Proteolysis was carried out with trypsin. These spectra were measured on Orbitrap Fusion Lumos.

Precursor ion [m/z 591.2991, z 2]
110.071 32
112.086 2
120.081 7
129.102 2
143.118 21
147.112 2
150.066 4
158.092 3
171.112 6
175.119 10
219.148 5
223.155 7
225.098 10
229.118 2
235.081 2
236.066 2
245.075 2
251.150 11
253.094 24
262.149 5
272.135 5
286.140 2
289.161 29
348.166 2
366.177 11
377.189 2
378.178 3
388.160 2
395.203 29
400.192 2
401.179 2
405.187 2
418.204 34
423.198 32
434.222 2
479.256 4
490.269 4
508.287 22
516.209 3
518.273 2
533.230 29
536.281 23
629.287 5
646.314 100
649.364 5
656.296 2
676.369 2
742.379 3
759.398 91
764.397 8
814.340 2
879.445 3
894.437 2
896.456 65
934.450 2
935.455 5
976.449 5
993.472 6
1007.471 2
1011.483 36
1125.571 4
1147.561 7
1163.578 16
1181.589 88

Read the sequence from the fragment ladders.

At charge 2+, a precursor m/z of 591.2991 gives a neutral mass of 1180.584 Da.

y-ion series, C-terminus onward, starting at 19.018 (water plus a proton):
y1 175.119: +156.101 = R
y2 289.161: +114.042 = N
y3 418.204: +129.043 = E
y4 533.230: +115.026 = D
y5 646.314: +113.084 = L/I
y6 759.398: +113.084 = L/I
y7 896.456: +137.058 = H
y8 1011.483: +115.027 = D
Whole peptide (MH+) minus the last y ion: 170.11 = a gap that fits A + V, or G + L/I (order open)

b series, reading in from the N-terminus, initial value a proton (1.007):
b2 171.112: +170.105 = a gap that fits A + V, or G + L/I (order open)
b3 286.140: +115.028 = D
b4 423.198: +137.058 = H
b5 536.281: +113.083 = L/I
b6 649.364: +113.083 = L/I
b7 764.397: +115.033 = D
b9 1007.471: +243.074 = a gap that fits D + Q, or E + N (order open)
Interval from the last b ion to the full peptide (MH+ less H2O): 156.11 = R

Together the steps give <170.105>DHLLDENR, with each open stretch written as its mass. Any L could be I.

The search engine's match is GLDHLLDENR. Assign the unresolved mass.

170.105 Da is GL, whose residues add up to 170.106.
Calculated mass 1180.584 Da; observed 1180.584 Da.

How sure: 0.99
Fragment matches: 175.12 (y_1); 289.16 (y_2); 418.20 (y_3); 533.23 (y_4); 646.31 (y_5); 759.40 (y_6); 896.46 (y_7); 1011.48 (y_8); 171.11 (b_2); 286.14 (b_3); 423.20 (b_4); 536.28 (b_5); 649.36 (b_6); 764.40 (b_7); 1007.47 (b_9); 158.09 (y_1-NH3); 272.14 (y_2-NH3); 400.19 (y_3-H2O); 401.18 (y_3-NH3); 516.21 (y_4-NH3); 629.29 (y_5-NH3); 993.47 (y_8-H2O); 405.19 (b_4-H2O); 518.27 (b_5-H2O); 143.12 (a_2); 395.20 (a_4); 508.29 (a_5); 1181.59 (precursor); 223.16 (internal HL-CO); 225.10 (internal DH-CO); 229.12 (internal LD); 245.08 (internal DE); 251.15 (internal HL); 253.09 (internal DH); 366.18 (internal LDH); 479.26 (internal LDHL); 110.07 (Imm-H); 112.09 (Imm-R-NH3)